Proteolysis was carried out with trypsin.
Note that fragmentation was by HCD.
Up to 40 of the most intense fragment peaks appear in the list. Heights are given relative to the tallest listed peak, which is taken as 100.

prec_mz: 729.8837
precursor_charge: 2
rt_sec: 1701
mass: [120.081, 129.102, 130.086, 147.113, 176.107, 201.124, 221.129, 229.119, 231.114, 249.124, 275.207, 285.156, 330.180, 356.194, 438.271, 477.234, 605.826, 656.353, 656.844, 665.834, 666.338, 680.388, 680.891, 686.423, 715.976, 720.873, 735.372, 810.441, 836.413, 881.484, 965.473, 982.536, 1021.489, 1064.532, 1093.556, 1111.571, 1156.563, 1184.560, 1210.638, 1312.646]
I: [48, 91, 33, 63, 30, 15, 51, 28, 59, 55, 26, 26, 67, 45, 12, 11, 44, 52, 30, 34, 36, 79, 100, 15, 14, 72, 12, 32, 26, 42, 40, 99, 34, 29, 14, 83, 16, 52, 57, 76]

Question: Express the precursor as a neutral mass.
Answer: A neutral mass of 1457.753 Da follows from (m/z − 1.00728) × 2.

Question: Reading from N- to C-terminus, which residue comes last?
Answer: K (lysine).

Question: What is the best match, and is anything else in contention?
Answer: FTVETASREYKK
Est. probability: 0.99

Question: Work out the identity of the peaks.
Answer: y1 at 147.113; y2 at 275.207; y3 at 438.271; y6 at 810.441; y7 at 881.484; y8 at 982.536; y9 at 1111.571; y10 at 1210.638; y10²⁺ at 605.826; y11²⁺ at 656.353; b2 at 249.124; b4 at 477.234; b9 at 1021.489; b10 at 1184.560; b11 at 1312.646; y1-H2O at 129.102; y1-NH3 at 130.086; y9-H2O at 1093.556; b2-H2O at 231.114; b3-H2O at 330.180; a2 at 221.129; a10 at 1156.563; precursor-H2O²⁺ at 720.873; int TV at 201.124; int VE at 229.119; imm. F at 120.081

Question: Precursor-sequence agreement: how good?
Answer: Calculated m/z: 729.8830; error: +1.0 ppm.